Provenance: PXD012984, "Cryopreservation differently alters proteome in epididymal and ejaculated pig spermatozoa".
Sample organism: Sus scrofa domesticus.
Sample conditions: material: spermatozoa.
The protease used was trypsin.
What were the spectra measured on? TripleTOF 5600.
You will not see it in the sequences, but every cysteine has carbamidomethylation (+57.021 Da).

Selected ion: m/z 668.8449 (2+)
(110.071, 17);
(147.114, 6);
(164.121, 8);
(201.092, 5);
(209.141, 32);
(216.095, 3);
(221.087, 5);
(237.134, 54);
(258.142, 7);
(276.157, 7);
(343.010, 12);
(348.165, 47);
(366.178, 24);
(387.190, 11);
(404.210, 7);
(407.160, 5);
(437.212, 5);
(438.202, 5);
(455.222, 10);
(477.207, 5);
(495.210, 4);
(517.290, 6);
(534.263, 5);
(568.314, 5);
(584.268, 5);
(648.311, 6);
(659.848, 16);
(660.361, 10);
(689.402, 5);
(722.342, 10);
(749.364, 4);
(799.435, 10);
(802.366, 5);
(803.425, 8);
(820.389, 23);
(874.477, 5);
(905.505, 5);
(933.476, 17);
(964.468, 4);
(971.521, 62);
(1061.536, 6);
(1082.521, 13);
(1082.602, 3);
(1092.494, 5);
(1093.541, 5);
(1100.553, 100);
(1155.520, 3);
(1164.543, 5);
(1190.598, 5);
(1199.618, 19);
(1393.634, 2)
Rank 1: HVEPANTAIQEK
Assignment confidence: 0.99
Modified residues: none
Formula: C57H93N17O20
Explained intensity: 77%
Backbone bonds with an ion: 11 of 11
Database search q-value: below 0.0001
Order not fixed by the main ion series: none
Peak annotations: immonium H at 110.07, y1 at 147.11, a2 at 209.14, b2 at 237.13, y2-18 at 258.14, y2 at 276.16, b3-18 at 348.17, b3 at 366.18, y3-17 at 387.19, y3 at 404.21, int PANTA at 455.22, y4 at 517.29, b5 at 534.26, b6 at 648.31, precursor-18^2 at 659.85, b7 at 749.36, y7 at 803.43, b8 at 820.39, y8 at 874.48, b9 at 933.48, y9 at 971.52, b10 at 1061.54, y10 at 1100.55, b11 at 1190.60, y11 at 1199.62